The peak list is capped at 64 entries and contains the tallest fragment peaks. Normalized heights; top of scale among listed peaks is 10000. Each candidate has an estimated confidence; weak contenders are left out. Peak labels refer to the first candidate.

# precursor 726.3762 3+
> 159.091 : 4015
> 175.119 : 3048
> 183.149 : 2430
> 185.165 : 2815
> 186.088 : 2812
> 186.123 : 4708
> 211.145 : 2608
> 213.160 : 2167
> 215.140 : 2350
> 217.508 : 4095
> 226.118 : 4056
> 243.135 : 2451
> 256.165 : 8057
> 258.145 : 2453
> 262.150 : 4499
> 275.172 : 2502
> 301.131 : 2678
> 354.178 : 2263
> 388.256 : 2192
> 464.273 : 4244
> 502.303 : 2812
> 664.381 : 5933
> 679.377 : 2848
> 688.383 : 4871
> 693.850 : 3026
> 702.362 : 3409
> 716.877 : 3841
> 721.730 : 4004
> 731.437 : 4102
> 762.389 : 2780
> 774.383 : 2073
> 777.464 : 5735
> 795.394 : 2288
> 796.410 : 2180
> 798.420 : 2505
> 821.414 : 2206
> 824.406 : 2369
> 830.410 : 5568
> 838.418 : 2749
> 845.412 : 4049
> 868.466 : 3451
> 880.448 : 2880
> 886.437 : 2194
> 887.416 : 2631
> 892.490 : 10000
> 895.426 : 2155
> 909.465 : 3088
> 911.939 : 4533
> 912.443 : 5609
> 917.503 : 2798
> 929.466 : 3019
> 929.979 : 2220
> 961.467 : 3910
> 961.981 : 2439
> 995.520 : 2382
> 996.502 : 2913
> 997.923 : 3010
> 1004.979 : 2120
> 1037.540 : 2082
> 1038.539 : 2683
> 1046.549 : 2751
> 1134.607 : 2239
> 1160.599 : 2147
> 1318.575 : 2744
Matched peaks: 275.172 y2 +QK; 388.256 y3 +L; 502.303 y4 +N; 688.383 y5 +W; 830.410 y13++; 911.939 y14++ +Y; 961.467 y15++ +V; 256.165 b3 +AAI; 1160.599 b10; 838.418 b14++; 895.426 b15++ +N; 258.145 y2-NH3; 243.135 y4-NH3++; 702.362 y11-H2O++; 821.414 y13-H2O++; 995.520 b9-H2O; 996.502 b9-NH3; 886.437 b15-H2O++; 159.091 W immonium; 912.443 y14++ isotope
Proposed peptide: AAIVYHTKEM(+15.99)ESIWNLQK - strong
Modifications: oxidation on M10; Formula: C98H153N25O29S; Calculated mass: 2176.0987 Da; Precursor error: +3.7 ppm; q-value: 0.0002; Precursor neutral mass: 2176.107 Da; Order taken from the database: A1-I3, H6-M10, E11-I13, Q17-K18

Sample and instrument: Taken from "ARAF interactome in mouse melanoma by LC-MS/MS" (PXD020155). Biological source: Mus musculus. Sample details: strain: NRAS-mutated mouse melanoma cells; material: cultured melanoma cells; medium: HAM F-12 with 10% fetal bovine serum; extract: anti-ARAF immunoprecipitation, on-bead tryptic digest. The digestion used trypsin. The fragmentation method was HCD, and the measurements were made on Q Exactive HF-X.